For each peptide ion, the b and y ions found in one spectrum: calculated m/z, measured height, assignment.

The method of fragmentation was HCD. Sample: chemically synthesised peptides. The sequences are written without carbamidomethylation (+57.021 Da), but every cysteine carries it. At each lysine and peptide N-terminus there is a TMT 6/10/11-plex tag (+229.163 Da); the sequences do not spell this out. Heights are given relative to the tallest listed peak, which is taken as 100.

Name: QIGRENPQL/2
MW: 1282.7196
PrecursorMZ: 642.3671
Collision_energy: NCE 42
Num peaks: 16
132.10 2 y1+
260.16 11 y2+
342.72 29 b4++
357.21 62 y3+
358.23 100 b1+
407.24 21 b5++
464.26 48 b6++
471.31 48 b2+
512.79 24 b7++
528.33 30 b3+
576.82 30 b8++
684.44 4 b4+
756.40 5 y6+
813.42 38 y7+
926.51 31 y8+
927.52 28 b6+

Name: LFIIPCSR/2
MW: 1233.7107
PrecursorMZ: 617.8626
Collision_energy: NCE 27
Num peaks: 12
175.12 23 y1+
262.15 9 y2+
343.25 77 b1+
490.32 34 b2+
519.23 41 y4+
603.41 54 b3+
632.32 33 y5+
716.49 100 b4+
745.40 31 y6+
892.47 89 y7+
973.57 8 b6+
1060.61 7 b7+

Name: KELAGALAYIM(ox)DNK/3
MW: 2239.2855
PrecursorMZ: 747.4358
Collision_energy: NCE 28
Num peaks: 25
358.74 5 b2++
376.28 10 y1+
376.69 9 y4++
415.28 6 b3++
433.24 11 y5++
450.80 9 b4++
479.31 5 b5++
490.32 20 y2+
514.77 5 y6++
514.83 26 b6++
550.29 4 y7++
571.37 55 b7++
605.35 20 y3+
606.89 100 b8++
688.42 81 b9++
744.96 43 b10++
752.38 28 y4+
818.48 7 b11++
865.47 12 y5+
875.99 8 b12++
1028.53 6 y6+
1099.57 5 y7+
1141.73 3 b7+
1212.77 4 b8+
1375.83 2 b9+

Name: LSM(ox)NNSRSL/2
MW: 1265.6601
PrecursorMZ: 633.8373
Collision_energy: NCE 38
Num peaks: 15
132.10 15 y1+
219.13 48 y2+
343.25 100 b1+
375.24 19 y3+
430.29 44 b2+
462.27 15 y4+
524.77 26 b7++
568.29 7 b8++
576.31 15 y5+
690.35 30 y6+
691.36 22 b4+
805.41 7 b5+
892.44 7 b6+
924.42 19 y8+
1048.54 74 b7+

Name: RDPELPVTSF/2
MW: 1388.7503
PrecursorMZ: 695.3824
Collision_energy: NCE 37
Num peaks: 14
166.09 52 y1+
253.12 50 y2+
354.17 12 y3+
386.27 22 b1+
420.74 36 b5++
469.27 100 b6++
501.30 74 b2+
518.80 33 b7++
550.29 13 y5+
569.33 14 b8++
727.39 79 b4+
840.48 64 b5+
937.53 8 b6+
1036.60 13 b7+

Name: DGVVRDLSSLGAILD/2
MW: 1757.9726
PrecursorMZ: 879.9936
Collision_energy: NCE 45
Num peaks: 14
247.13 16 y2+
345.20 33 b1+
402.22 20 b2+
501.29 51 b3+
536.30 11 b8++
579.82 30 b9++
580.32 9 y11++
600.36 40 b4+
636.36 23 b10++
664.87 100 b11++
700.39 16 b12++
756.46 7 b5+
1328.74 13 b11+
1399.77 8 b12+

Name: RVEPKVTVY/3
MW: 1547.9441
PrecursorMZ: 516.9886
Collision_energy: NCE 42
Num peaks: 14
182.08 69 y1+
193.64 42 b1++
281.15 16 y2+
307.69 92 b3++
356.22 17 b4++
386.27 77 b1+
534.85 100 b5++
584.38 33 b6++
614.38 62 b3+
634.91 29 b7++
711.44 51 b4+
838.52 9 y5+
935.58 17 y6+
1068.69 15 b5+

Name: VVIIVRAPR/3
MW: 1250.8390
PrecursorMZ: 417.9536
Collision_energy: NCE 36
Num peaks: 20
175.12 27 y1+
250.16 2 y4++
272.17 13 y2+
299.69 4 y5++
329.24 40 b1+
343.21 21 y3+
356.23 3 y6++
412.78 6 y7++
428.31 100 b2+
455.33 10 b6++
462.31 26 y8++
490.84 3 b7++
499.31 3 y4+
541.39 81 b3+
598.38 6 y5+
654.48 24 b4+
711.46 9 y6+
753.54 4 b5+
824.55 10 y7+
923.61 8 y8+

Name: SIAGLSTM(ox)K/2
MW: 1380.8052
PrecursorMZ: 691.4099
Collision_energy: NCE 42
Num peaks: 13
317.20 100 b1+
376.28 36 y1+
430.29 51 b2+
501.32 35 b3+
523.31 2 y2+
558.34 42 b4+
624.36 2 y3+
671.43 25 b5+
711.39 1 y4+
758.46 13 b6+
859.51 5 b7+
881.50 1 y6+
952.53 1 y7+

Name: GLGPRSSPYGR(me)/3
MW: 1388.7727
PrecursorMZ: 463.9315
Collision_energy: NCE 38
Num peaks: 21
189.13 48 y1+
246.16 11 y2+
253.64 26 y4++
287.19 19 b1+
297.16 4 y5++
355.73 34 b5++
399.25 7 b6++
400.28 34 b2+
409.22 19 y3+
442.76 40 b7++
457.30 100 b3+
467.25 7 y8++
491.29 3 b8++
495.76 10 y9++
506.27 76 y4+
552.30 6 y10++
554.35 2 b4+
572.82 21 b9++
593.30 30 y5+
601.33 25 b10++
680.34 45 y6+

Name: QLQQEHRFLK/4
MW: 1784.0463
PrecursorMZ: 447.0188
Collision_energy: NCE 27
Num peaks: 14
310.53 9 y5+++
358.23 68 b1+
376.28 53 y1+
396.23 3 y7+++
396.77 12 y4++
432.91 9 b8+++
465.30 62 y5++
471.31 50 b2+
489.36 9 y2+
529.82 56 y6++
593.85 100 y7++
599.37 24 b3+
657.88 12 y8++
727.43 3 b4+

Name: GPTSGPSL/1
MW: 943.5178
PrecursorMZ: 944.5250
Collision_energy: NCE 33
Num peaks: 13
219.13 2 y2+
287.19 55 b1+
316.19 18 y3+
373.21 7 y4+
384.24 10 b2+
460.24 9 y5+
485.29 67 b3+
561.29 3 y6+
572.32 100 b4+
629.35 99 b5+
658.34 40 y7+
726.40 4 b6+
813.43 31 b7+

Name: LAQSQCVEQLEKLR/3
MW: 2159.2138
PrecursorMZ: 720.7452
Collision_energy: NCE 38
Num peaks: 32
175.12 80 y1+
288.20 14 y2+
323.23 39 y3++
343.25 100 b1+
414.29 61 b2+
444.30 10 y5++
508.33 41 y6++
542.35 69 b3+
572.85 10 y7++
622.38 8 y8++
629.38 31 b4+
645.46 14 y3+
702.40 12 y9++
757.44 49 b5+
766.43 6 y10++
774.50 16 y4+
809.94 14 y11++
873.97 12 y12++
887.59 14 y5+
909.49 37 y13++
917.47 24 b6+
937.02 8 b12++
993.56 18 b13++
1015.65 14 y6+
1016.54 8 b7+
1144.69 18 y7+
1145.58 12 b8+
1243.76 8 y8+
1273.64 4 b9+
1386.72 4 b10+
1403.79 6 y9+
1618.88 2 y11+